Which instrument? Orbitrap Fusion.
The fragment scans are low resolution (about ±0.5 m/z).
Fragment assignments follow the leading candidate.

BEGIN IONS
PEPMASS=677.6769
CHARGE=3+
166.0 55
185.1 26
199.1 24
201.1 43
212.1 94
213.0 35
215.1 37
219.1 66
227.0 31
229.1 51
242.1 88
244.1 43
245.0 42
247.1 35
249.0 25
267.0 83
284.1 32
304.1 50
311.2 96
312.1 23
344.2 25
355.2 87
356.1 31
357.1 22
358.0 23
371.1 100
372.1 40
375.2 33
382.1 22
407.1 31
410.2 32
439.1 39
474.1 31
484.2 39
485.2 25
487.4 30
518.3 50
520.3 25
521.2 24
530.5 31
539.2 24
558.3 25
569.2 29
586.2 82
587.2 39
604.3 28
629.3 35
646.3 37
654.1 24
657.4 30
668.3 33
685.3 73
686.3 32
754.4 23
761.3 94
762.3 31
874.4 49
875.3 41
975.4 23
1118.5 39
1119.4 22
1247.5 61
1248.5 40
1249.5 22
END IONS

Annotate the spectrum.
y_2+ 242.1, y_3+ 355.2, y_4+ 518.3, y_5+ 646.3, y_6+ 761.3, y_7+ 874.4, y_9+ 1118.5, y_10+ 1247.5, b_2+ 247.1, b_3+ 304.1, b_4+ 375.2, b_6+ 586.2, b_7+ 685.3, b_2-H2O+ 229.1, b_6-NH3+ 569.2, a_2+ 219.1, a_6+ 558.3, a_7+ 657.4, b_6+ isotope 587.2, b_7+ isotope 686.3, y_6+ isotope 762.3, y_9+ isotope 1119.4, y_10+ isotope 1248.5

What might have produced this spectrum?
VFGAPNVVEDEIDQYLSK[+8.0142] (confident, 99%)

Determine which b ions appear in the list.
b2, b3, b4, b6 and b7.

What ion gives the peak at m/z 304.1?
The peak at m/z 304.1 comes from b_3+, that is, the first 3 residues (VFG), charge 1+.

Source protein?
Nuclear protein localization protein 4 homolog (NPLOC4, Q8TAT6), residues 99 to 116.